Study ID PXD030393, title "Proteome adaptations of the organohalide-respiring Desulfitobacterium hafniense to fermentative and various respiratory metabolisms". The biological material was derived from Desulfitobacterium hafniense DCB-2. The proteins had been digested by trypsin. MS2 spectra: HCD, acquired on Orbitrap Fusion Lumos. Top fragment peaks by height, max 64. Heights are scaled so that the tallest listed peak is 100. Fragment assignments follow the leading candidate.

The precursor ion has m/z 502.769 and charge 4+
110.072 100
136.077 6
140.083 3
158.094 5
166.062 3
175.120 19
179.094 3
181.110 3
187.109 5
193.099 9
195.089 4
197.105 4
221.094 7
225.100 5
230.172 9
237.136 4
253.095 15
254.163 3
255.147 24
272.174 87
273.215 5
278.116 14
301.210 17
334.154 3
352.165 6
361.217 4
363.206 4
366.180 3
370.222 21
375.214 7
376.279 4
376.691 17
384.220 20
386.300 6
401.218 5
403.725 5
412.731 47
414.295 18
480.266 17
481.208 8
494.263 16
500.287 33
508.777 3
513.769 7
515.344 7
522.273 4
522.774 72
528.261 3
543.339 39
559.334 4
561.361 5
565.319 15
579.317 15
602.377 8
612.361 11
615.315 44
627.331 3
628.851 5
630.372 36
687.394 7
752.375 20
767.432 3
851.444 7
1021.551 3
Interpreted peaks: 110.072 imm H | 136.077 imm Y | 158.094 y1-17 | 175.120 y1 | 193.099 internal GY-28 | 195.089 internal HG | 197.105 internal SH-28 | 221.094 internal GY | 225.100 internal SH | 230.172 whole tag | 237.136 internal VH | 253.095 internal HD | 254.163 y2-18 | 255.147 y2-17 | 272.174 y2 | 273.215 a1 | 278.116 internal GYG | 301.210 b1 | 352.165 internal VHD | 375.214 b5-18^2 | 376.691 y6^2 | 384.220 b5^2 | 386.300 a2 | 401.218 y3 | 403.725 b6-18^2 | 412.731 b6^2 | 414.295 b2 | 481.208 internal HDVE | 494.263 b7^2 | 500.287 y4 | 513.769 b8-18^2 | 515.344 a3 | 522.774 b8^2 | 543.339 b3 | 579.317 b9^2 | 602.377 a4 | 612.361 b4-18 | 615.315 y5 | 628.851 b10^2 | 630.372 b4 | 752.375 y6 | 767.432 b5 | 851.444 y7 | 1021.551 y9
Interpretation: [TMT6plex]-AIESHGYGLVHDVEPR 99%
Share of listed intensity explained: 87%; Bond coverage: 15 of 15; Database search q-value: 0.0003; Source protein: Metal dependent phosphohydrolase (Dhaf_4580, B8FWT3); Position in protein: 87-102; Measured neutral mass: 2007.047 Da